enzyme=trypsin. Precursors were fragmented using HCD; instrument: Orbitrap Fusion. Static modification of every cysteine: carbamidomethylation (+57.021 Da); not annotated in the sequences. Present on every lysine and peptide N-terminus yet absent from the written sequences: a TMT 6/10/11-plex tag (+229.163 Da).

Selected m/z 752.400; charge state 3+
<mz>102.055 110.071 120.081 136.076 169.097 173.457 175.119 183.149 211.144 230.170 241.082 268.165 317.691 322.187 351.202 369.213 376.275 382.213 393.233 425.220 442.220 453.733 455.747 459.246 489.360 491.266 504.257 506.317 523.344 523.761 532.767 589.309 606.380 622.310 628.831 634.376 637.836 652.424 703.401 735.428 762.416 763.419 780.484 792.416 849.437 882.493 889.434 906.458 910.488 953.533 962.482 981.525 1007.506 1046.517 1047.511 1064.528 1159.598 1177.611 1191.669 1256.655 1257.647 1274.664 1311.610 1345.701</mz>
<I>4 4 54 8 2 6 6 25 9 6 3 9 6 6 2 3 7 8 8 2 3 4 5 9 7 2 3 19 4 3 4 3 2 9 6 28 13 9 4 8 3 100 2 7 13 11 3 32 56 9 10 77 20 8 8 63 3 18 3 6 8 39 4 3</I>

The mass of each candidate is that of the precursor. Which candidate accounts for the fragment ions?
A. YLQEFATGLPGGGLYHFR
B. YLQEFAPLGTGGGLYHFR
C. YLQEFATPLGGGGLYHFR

The answer is YLQEFAPLGTGGGLYHFR, option B. The matched b and y ions number 18 for A, 25 for B and 18 for C.

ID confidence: 0.99
Peak labels: b4 (763.419), b6 (981.525), y10 (1064.528), b5 (910.488), immonium F (120.081), y12 (1274.664), y8 (906.458), b3 (634.376), int(PL-CO) (183.149), y9 (1007.506), b2 (506.317), y11 (1177.611), y7 (849.437), y12++ (637.836), a5 (882.493), int(PLG) (268.165), int(PL) (211.144), y4 (622.310), a6 (953.533), y3 (459.246), b1 (393.233), y10-H2O iso1 (1047.511), immonium Y (136.076), y10-H2O (1046.517), y12-NH3 (1257.647), a4 (735.428), y6 (792.416), whole tag (230.170), y2 (322.187), y12-H2O++ (628.831), y12-H2O (1256.655), y1 (175.119), immonium E (102.055), y8++ (453.733), immonium H (110.071), y10++ (532.767), y13 (1345.701), y11-H2O (1159.598), int(PLGT) (369.213), y3-NH3 (442.220), y10-H2O++ (523.761), y9++ (504.257), y8-NH3 (889.434), y11++ (589.309), b8 (1191.669), int(AP) (169.097), y7++ (425.220), a3 (606.380)